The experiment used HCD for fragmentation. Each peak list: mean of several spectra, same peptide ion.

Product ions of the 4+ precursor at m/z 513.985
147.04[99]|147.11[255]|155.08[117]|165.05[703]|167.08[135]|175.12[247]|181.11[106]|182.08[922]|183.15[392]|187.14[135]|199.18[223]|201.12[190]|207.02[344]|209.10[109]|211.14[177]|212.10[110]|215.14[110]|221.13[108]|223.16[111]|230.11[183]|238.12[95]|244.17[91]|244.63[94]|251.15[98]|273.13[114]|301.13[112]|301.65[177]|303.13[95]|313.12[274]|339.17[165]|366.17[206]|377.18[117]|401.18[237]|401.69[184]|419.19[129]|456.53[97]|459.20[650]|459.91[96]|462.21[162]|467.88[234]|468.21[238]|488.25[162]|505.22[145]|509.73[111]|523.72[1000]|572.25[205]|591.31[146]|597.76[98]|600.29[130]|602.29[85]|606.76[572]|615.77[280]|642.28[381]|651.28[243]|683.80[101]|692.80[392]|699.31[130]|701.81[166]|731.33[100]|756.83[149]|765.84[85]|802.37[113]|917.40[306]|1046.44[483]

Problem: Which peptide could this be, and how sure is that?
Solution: RHGHNEADEPSATQPLMY
Assignment confidence: very high, 99%

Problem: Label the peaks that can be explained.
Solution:
* 182.08 = y(1)+
* 313.12 = y(2)+
* 488.25 = b(4)+
* 244.63 = b(4)++
* 602.29 = b(5)+
* 301.65 = b(5)++
* 731.33 = b(6)+
* 366.17 = b(6)++
* 802.37 = b(7)+
* 401.69 = b(7)++
* 917.40 = b(8)+
* 459.20 = b(8)++
* 1046.44 = b(9)+
* 523.72 = b(9)++
* 572.25 = b(10)++
* 615.77 = b(11)++
* 651.28 = b(12)++
* 701.81 = b(13)++
* 468.21 = b(13)+++
* 765.84 = b(14)++
* 606.76 = b(11)-H2O++
* 642.28 = b(12)-H2O++
* 692.80 = b(13)-H2O++
* 756.83 = b(14)-H2O++
* 509.73 = precursor-NH3++++
* 183.15 = int(PL-CO)
* 211.14 = int(PL)
* 212.10 = int(TQ-H2O)
* 230.11 = int(TQ)

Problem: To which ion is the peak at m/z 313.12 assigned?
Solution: You are looking at y(2)+ at m/z 313.12, which corresponds to the last 2 residues (MY), charge 1+.

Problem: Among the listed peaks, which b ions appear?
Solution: b4, b5, b6, b7, b8, b9, b10, b11, b12, b13 and b14.

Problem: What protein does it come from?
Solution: 2-oxoglutarate dehydrogenase E1 component (sucA, P0AFG3), residues 457 to 474.

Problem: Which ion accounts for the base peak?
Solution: The ion at m/z 523.72 is b(9)++, corresponding to the first 9 residues (RHGHNEADE), charge 2+.